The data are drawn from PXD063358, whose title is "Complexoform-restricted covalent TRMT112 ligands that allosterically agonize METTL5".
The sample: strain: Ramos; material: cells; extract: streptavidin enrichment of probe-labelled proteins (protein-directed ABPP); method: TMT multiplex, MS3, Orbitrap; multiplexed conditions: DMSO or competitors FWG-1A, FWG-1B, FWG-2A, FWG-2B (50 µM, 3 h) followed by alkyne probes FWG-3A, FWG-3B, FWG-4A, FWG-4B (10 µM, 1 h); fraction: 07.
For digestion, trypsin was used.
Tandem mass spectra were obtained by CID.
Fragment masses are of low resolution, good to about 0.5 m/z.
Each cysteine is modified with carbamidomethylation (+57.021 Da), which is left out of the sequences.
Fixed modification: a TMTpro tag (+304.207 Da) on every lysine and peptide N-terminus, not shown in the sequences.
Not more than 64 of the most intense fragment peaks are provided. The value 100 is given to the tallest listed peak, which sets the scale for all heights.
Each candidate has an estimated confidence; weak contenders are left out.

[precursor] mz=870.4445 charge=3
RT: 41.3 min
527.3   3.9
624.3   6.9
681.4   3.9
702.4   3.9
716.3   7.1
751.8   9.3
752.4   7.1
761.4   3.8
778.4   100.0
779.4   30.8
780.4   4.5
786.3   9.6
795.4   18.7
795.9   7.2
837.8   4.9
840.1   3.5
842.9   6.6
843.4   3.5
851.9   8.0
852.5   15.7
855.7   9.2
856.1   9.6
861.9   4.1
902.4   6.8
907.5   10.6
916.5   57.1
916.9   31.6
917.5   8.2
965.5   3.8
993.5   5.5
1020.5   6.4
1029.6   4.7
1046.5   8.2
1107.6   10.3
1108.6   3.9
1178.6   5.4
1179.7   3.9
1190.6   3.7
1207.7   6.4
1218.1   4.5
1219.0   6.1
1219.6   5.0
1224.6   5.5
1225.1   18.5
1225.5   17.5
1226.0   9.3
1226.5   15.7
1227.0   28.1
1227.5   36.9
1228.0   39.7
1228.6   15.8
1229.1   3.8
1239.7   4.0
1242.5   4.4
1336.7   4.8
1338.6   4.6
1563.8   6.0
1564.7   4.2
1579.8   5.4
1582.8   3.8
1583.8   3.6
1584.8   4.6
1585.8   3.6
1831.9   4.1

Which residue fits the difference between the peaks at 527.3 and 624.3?
A difference of 97.0 is observed; it matches proline (P), residue mass 97.1.

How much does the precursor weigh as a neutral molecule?
Result 2608.312 Da; calc: (m/z − 1.00728) × 3.

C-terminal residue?
R = arginine.

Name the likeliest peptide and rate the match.
GRPGLCTPQCASLEPGPPAPSR
Estimated confidence: very strong

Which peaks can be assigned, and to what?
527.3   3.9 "y5"
624.3   6.9 "y6"
681.4   3.9 "y7"
702.4   3.9 "none"
716.3   7.1 "b10++"
751.8   9.3 "b11++"
752.4   7.1 "none"
761.4   3.8 "y8-NH3"
778.4   100.0 "y8"
779.4   30.8 "y8 13C"
780.4   4.5 "none"
786.3   9.6 "b12-H2O++"
795.4   18.7 "b12++"
795.9   7.2 "none"
837.8   4.9 "none"
840.1   3.5 "none"
842.9   6.6 "b13-H2O++"
843.4   3.5 "none"
851.9   8.0 "b13++"
852.5   15.7 "none"
855.7   9.2 "none"
856.1   9.6 "none"
861.9   4.1 "none"
902.4   6.8 "none"
907.5   10.6 "y9"
916.5   57.1 "b14++"
916.9   31.6 "none"
917.5   8.2 "none"
965.5   3.8 "none"
993.5   5.5 "b16++"
1020.5   6.4 "y10"
1029.6   4.7 "b7-NH3"
1046.5   8.2 "b7 or y20++"
1107.6   10.3 "y11"
1108.6   3.9 "y11 13C"
1178.6   5.4 "y12"
1179.7   3.9 "y12 13C"
1190.6   3.7 "none"
1207.7   6.4 "none"
1218.1   4.5 "b21++"
1219.0   6.1 "none"
1219.6   5.0 "none"
1224.6   5.5 "none"
1225.1   18.5 "none"
1225.5   17.5 "none"
1226.0   9.3 "none"
1226.5   15.7 "none"
1227.0   28.1 "none"
1227.5   36.9 "none"
1228.0   39.7 "none"
1228.6   15.8 "none"
1229.1   3.8 "none"
1239.7   4.0 "none"
1242.5   4.4 "none"
1336.7   4.8 "none"
1338.6   4.6 "y13"
1563.8   6.0 "y15"
1564.7   4.2 "y15 13C"
1579.8   5.4 "none"
1582.8   3.8 "none"
1583.8   3.6 "none"
1584.8   4.6 "none"
1585.8   3.6 "none"
1831.9   4.1 "b14"